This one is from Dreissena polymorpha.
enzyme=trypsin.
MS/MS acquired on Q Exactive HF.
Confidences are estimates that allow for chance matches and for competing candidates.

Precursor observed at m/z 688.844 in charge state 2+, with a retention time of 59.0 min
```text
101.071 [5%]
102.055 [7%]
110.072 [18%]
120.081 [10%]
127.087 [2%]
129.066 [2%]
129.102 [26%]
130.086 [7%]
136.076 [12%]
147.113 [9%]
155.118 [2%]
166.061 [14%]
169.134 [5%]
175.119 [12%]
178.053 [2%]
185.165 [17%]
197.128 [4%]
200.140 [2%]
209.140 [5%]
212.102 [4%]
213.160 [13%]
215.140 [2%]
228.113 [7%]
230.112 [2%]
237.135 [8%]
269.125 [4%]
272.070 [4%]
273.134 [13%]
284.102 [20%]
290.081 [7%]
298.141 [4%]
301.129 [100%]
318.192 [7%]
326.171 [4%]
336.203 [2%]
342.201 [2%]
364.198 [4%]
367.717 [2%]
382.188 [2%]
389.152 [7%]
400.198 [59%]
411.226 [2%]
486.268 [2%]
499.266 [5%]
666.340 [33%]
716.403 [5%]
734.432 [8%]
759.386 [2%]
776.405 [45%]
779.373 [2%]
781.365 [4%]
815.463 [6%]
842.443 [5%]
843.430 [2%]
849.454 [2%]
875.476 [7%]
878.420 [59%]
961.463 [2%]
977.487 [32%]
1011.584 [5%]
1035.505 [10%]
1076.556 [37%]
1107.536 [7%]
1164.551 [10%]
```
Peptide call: YHVVPDLFAC(+57.02)R (0.99)
Modified residues: carbamidomethylation on C10; Chemical formula: C63H93N17O16S; Explained intensity: 59%; Precursor neutral mass: 1375.673 Da; Order taken from the database: Y1-H2, L7-C10
Marked peaks: 175.119 [y1], 666.340 [y5], 781.365 [y6], 878.420 [y7], 977.487 [y8], 1076.556 [y9], 301.129 [b2], 400.198 [b3], 499.266 [b4], 382.188 [b3-H2O], 273.134 [a2], 169.134 [int VP-CO], 197.128 [int VP], 209.140 [int HV-CO], 237.135 [int HV], 326.171 [int PDL], 336.203 [int HVV], 411.226 [int VVPD], 110.072 [H immonium], 120.081 [F immonium], 136.076 [Y immonium]
Further peaks fit a co-eluting peptide: KAGTQIENIEEDFRNGLK (3+), giving 147.113 [y1], 200.140 [b2], 486.268 [b5], 734.432 [y6], 849.454 [y7], 1107.536 [y9]